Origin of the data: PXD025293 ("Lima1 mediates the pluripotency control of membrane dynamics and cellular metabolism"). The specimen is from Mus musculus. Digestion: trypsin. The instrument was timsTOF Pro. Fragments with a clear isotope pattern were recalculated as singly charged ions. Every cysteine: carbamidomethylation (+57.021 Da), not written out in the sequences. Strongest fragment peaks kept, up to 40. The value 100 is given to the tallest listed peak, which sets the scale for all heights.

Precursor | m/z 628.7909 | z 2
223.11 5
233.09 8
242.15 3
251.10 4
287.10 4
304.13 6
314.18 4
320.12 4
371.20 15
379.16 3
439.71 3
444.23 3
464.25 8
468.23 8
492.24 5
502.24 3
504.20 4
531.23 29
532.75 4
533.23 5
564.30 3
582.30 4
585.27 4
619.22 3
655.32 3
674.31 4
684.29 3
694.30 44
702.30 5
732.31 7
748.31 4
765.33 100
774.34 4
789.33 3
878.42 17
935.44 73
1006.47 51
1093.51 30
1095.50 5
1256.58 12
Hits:
1) YSAGLAYCHSK: very strong, 99%
PTMs: only the fixed ones | Elemental formula: C55H81N15O17S | Calculated monoisotopic mass: 1255.5656 Da | Error: +1.3 ppm | Explained intensity: 81% | Cleavages seen: 8 of 10 | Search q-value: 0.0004 | Specificity: one end was not made by the enzyme
Peak assignments: b2-H2O (233.09) | AGL internal (242.15) | b2 (251.10) | b3-H2O (304.13) | y3 (371.20) | b4 (379.16) | y7++ (439.71) | a5 (464.25) | y8++ (468.23) | b5 (492.24) | y4 (531.23) | y5 (694.30) | y6-NH3 (748.31) | y6 (765.33) | y7 (878.42) | y8 (935.44) | y9 (1006.47) | y10 (1093.51)